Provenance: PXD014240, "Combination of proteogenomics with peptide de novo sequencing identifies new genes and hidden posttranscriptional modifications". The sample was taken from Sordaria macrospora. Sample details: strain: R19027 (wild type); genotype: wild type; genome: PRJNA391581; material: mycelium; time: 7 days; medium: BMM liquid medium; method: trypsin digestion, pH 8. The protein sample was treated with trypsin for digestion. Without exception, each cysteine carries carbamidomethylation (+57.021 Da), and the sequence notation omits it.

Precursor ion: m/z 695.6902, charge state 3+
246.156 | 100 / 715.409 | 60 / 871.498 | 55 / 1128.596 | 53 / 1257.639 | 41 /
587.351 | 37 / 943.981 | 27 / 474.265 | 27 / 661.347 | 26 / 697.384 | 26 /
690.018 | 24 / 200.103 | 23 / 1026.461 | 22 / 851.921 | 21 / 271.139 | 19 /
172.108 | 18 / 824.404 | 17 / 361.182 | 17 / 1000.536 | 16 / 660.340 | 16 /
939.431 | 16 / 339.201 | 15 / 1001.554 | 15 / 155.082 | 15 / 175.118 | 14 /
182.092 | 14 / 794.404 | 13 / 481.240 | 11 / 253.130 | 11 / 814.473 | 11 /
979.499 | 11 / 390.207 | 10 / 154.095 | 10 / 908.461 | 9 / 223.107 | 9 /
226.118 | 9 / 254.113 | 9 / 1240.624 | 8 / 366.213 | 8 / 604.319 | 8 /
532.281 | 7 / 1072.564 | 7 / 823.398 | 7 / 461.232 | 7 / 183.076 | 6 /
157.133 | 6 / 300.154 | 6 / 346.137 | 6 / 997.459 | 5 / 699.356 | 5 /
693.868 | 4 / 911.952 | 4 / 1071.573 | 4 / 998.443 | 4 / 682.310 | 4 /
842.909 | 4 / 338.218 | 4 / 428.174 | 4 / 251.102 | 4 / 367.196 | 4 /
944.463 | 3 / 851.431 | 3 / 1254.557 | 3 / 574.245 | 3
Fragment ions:
175.118 → y1 +R
246.156 → y2 +A
361.182 → y3 +D
474.265 → y4 +L
587.351 → y5 +I
715.409 → y6 +Q
814.473 → y7 +V
871.498 → y8 +G
1000.536 → y9 +E
1071.573 → y10 +A
1128.596 → y11 +G
1257.639 → y12 +E
200.103 → b2 +QA
271.139 → b3 +A
1240.624 → y12-NH3
842.909 → y16-NH3²⁺
182.092 → b2-H2O
183.076 → b2-NH3
253.130 → b3-H2O
254.113 → b3-NH3
366.213 → b4-H2O
367.196 → b4-NH3
481.240 → b5-H2O
682.310 → b7-H2O
997.459 → b10-NH3
1254.557 → b13-NH3
172.108 → a2
690.018 → precursor-NH3³⁺
300.154 → internal AID
Sequence: QAAIDSNKEGAEGVQILDAR (secure)
Modifications: none | Formula: C86H145N27O33 | Mass error: -0.5 ppm | Share of listed intensity explained: 62% | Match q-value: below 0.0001 | Precursor neutral mass: 2084.049 Da